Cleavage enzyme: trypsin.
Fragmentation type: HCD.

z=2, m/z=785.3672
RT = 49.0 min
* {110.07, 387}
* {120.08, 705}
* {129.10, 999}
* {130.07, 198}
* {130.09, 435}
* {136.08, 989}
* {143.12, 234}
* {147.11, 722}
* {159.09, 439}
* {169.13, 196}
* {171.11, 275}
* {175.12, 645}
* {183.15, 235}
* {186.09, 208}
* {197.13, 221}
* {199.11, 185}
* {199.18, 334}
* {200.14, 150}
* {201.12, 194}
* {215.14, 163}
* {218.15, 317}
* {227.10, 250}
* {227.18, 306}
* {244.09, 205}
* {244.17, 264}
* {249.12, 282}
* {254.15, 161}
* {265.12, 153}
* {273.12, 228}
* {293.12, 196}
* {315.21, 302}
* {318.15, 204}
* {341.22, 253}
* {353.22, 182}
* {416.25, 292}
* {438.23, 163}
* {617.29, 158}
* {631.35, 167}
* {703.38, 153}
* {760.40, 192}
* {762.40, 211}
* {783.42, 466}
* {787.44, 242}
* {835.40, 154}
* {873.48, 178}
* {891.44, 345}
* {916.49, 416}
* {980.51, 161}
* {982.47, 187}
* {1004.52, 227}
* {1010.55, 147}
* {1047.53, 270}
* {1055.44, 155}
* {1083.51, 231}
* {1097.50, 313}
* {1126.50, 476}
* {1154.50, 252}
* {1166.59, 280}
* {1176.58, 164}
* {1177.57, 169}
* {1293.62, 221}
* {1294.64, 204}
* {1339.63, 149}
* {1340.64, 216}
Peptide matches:
- EFSSDIEMANSALR (90%)
Calculated monoisotopic mass: 1568.7141 Da; Error: +3.7 ppm; Cleavages seen: 6 of 13; Precursor neutral mass: 1568.720 Da
Marked peaks:
  120.08 F immonium
  175.12 y1
  891.44 y8
  249.12 a2
  1004.52 y9
  1293.62 y12
  762.40 y7
  631.35 y6